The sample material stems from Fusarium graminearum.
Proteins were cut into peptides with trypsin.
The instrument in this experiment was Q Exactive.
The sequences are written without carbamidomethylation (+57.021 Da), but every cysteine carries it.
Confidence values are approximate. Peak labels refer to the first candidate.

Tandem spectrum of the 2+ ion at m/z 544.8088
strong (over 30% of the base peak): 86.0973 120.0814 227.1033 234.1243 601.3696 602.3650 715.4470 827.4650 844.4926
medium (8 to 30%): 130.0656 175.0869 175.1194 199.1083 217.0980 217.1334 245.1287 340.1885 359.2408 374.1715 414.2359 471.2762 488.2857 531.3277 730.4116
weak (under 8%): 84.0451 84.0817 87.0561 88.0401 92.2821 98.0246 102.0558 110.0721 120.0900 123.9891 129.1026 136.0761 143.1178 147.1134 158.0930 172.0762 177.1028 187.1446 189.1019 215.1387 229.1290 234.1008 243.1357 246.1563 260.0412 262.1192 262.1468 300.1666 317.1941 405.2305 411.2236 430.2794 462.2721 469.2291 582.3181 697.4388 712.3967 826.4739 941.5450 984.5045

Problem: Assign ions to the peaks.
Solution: 84.0451 [imm E-18], 86.0973 [imm L/I], 102.0558 [imm E], 120.0814 [imm F], 158.0930 [y1-17], 175.1194 [y1], 187.1446 [int TI-28], 199.1083 [int PE-28], 215.1387 [int TI], 217.1334 [a2], 227.1033 [int PE], 229.1290 [y2-17], 243.1357 [int EL], 245.1287 [b2], 246.1563 [y2], 300.1666 [y3-17], 317.1941 [y3], 340.1885 [int PEL], 374.1715 [b3], 411.2236 [int PELA], 414.2359 [y8-17^2], 430.2794 [y4], 462.2721 [y9-18^2], 471.2762 [y9^2], 531.3277 [y5], 602.3650 [y6], 697.4388 [y7-18], 715.4470 [y7], 826.4739 [y8-18], 827.4650 [y8-17], 844.4926 [y8], 941.5450 [y9]

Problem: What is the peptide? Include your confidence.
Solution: FPELATIAAR
Probability correct: 99%
Other contenders: none close

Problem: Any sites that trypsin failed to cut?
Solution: None.

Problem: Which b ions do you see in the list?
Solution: b2 and b3.

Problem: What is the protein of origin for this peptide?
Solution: CN hydrolase domain-containing protein (FUG_LOCUS35042, A0A2H3FJA6, Gibberella zeae), residues 212 to 221.

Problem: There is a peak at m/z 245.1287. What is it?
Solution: mz=245.1287; ion=b2; description=the first 2 residues (FP), charge 1+